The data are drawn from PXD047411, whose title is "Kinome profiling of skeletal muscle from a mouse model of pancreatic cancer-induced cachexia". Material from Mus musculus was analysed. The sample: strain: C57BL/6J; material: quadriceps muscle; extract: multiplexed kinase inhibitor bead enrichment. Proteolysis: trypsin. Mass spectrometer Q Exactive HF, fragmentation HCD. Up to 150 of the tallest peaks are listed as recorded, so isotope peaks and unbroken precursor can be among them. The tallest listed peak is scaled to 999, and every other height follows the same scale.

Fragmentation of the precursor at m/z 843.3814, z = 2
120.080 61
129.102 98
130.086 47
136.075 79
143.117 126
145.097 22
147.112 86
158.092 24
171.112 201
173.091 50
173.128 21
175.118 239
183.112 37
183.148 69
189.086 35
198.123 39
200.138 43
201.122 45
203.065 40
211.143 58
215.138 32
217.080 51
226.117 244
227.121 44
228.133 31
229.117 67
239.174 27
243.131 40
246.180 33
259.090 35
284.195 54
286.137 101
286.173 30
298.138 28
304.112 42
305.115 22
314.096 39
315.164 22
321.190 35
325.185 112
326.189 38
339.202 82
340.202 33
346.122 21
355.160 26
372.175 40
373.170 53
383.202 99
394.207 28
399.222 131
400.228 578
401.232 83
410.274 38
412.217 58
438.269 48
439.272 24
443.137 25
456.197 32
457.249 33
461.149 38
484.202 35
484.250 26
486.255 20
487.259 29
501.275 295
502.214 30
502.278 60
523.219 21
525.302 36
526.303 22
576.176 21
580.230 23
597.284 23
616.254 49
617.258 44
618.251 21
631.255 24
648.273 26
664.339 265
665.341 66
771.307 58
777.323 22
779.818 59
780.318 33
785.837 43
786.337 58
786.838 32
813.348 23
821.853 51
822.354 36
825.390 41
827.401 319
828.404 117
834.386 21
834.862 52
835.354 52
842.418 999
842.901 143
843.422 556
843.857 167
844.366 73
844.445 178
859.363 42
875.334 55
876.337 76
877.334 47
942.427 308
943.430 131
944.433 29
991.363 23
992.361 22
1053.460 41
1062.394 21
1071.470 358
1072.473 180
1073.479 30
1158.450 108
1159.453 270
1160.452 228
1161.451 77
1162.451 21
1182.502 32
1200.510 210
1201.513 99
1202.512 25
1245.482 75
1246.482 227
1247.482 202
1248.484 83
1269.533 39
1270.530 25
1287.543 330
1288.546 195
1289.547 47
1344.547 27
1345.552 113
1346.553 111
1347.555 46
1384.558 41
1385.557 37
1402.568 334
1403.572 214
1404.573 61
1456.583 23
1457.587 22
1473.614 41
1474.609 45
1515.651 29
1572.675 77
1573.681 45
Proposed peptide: LGLDSEEDYYTPQR
Conf.: near certain, 99%
Runners-up: none
PTMs: none | Chemical formula: C73H108N18O28 | Calculated mass: 1684.7580 Da | Share of listed intensity explained: 50% | Cleavages seen: 12 of 13 | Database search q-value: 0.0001 | Protein match: Serine/threonine-protein kinase Nek9 (Nek9, Q8K1R7) | Protein positions: 512-525 | Organism: Mus musculus | Measured neutral mass: 1684.748 Da | Residues the ladder does not order: P12-Q13
Explained peaks: Y immonium = 136.08 | a2 = 143.12 | y1-NH3 = 158.09 | b2 = 171.11 | y1 = 175.12 | int SE-CO = 189.09 | int PQ-CO = 198.12 | int LD-CO = 201.12 | int DS = 203.07 | int SE = 217.08 | int PQ = 226.12 | int PQ isotope = 227.12 | int LD = 229.12 | int EE = 259.09 | b3 = 284.20 | int GLD = 286.14 | int SEE = 346.12 | int GLDS = 373.17 | y3-NH3 = 383.20 | b4 = 399.22 | y3 = 400.23 | y3 isotope = 401.23 | int DSEE = 461.15 | y4-NH3 = 484.25 | b5 = 486.26 | y4 = 501.28 | y4 isotope = 502.28 | b6-H2O = 597.28 | y5 = 664.34 | y5 isotope = 665.34 | y6 = 827.40 | y6 isotope = 828.40 | precursor-NH3²⁺ = 834.86 | b8 = 859.36 | y7 = 942.43 | y7 isotope = 943.43 | y7 2nd isotope = 944.43 | y8-H2O = 1053.46 | y8 = 1071.47 | y8 isotope = 1072.47 | y8 2nd isotope = 1073.48 | y9-H2O = 1182.50 | y9 = 1200.51 | y9 isotope = 1201.51 | y9 2nd isotope = 1202.51 | y10-H2O = 1269.53 | y10-H2O isotope = 1270.53 | y10 = 1287.54 | y10 isotope = 1288.55 | y10 2nd isotope = 1289.55 | y11-H2O = 1384.56 | y11-H2O isotope = 1385.56 | y11 = 1402.57 | y11 isotope = 1403.57 | y11 2nd isotope = 1404.57 | y12 = 1515.65 | y13 = 1572.68 | y13 isotope = 1573.68